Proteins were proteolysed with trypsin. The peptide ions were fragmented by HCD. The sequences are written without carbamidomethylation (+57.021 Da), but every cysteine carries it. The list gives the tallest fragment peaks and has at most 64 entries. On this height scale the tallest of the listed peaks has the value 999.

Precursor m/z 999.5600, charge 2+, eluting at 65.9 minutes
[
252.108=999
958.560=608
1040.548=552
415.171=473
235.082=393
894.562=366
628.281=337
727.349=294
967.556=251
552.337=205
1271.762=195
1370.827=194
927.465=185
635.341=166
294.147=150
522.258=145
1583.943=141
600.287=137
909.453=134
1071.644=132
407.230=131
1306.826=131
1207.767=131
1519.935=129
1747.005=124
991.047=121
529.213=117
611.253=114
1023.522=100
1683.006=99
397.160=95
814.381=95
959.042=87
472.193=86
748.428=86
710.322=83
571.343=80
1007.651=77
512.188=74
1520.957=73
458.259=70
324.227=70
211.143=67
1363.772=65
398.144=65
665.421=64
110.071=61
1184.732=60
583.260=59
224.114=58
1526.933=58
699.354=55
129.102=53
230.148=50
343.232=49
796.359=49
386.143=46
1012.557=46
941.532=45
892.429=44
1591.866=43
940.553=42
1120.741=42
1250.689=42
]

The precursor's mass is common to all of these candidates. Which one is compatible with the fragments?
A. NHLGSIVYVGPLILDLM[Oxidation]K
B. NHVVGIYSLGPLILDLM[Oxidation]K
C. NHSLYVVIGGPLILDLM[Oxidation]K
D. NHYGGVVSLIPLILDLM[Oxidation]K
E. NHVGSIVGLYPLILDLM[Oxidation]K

D, i.e. NHYGGVVSLIPLILDLM[Oxidation]K. Matched ions (b and y): 12 for A, 12 for B, 12 for C, 24 for D and 12 for E.

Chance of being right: 90%
Identified fragments:
mz,ion
110.07,immonium H
129.10,y1-H2O
211.14,internal-IP
224.11,a2
230.15,y2-CH4SO
235.08,b2-NH3
252.11,b2
294.15,y2
324.23,internal-LIP
343.23,y3-CH4SO
397.16,b3-H2O
398.14,b3-NH3
407.23,y3
415.17,b3
458.26,y4-CH4SO
472.19,b4
512.19,b5-NH3
522.26,y4
529.21,b5
552.34,internal-PLILD
571.34,y5-CH4SO
600.29,a6
611.25,b6-NH3
628.28,b6
635.34,y5
665.42,internal-PLILDL
699.35,a7
710.32,b7-NH3
727.35,b7
748.43,y6
814.38,b8
894.56,y8-CH4SO
909.45,b9-H2O
927.47,b9
940.55,y8-H2O
941.53,y8-NH3
958.56,y8
967.56,precursor-CH4SO++
991.05,precursor-NH3++
1007.65,y9-CH4SO
1012.56,a10
1023.52,b10-NH3
1040.55,b10
1071.64,y9
1184.73,y10
1207.77,y11-CH4SO
1250.69,b12
1271.76,y11
1306.83,y12-CH4SO
1363.77,b13
1370.83,y12
1519.94,y15-CH4SO
1583.94,y15
1591.87,b15
1683.01,y16-CH4SO
1747.01,y16